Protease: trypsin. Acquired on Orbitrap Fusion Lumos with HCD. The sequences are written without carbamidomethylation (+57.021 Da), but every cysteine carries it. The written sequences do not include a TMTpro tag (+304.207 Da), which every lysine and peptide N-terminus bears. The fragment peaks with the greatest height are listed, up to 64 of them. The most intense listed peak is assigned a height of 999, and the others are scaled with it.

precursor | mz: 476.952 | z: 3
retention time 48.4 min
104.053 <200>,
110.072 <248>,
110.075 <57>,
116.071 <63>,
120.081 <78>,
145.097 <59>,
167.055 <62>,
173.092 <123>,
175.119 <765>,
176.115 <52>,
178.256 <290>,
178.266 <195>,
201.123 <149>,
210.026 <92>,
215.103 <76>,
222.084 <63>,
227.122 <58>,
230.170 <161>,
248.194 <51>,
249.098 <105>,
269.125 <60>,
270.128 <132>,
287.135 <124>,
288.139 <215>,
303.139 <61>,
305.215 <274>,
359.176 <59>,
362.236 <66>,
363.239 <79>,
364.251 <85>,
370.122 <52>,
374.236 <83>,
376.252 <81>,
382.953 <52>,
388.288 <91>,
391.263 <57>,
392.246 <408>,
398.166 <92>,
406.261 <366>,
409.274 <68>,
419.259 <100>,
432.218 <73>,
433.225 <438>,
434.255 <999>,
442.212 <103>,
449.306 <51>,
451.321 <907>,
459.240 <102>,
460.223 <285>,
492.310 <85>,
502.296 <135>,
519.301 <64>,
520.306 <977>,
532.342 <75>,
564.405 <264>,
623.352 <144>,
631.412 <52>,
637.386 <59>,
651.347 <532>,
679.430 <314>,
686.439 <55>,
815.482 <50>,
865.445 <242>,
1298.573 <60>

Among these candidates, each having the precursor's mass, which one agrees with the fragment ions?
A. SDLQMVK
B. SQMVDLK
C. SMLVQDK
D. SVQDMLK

Candidate B. Totals of matched b and y ions: 3 for A, 8 for B, 3 for C and 5 for D.

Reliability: confident
Matched peaks:
451.32 y(1)
564.41 y(2)
679.43 y(3)
519.30 y(6)++
392.25 b(1)
520.31 b(2)
651.35 b(3)
865.45 b(5)
502.30 b(2)-H2O
364.25 a(1)
492.31 a(2)
623.35 a(3)
359.18 QMV internal
104.05 imm M
305.22 cleaved tag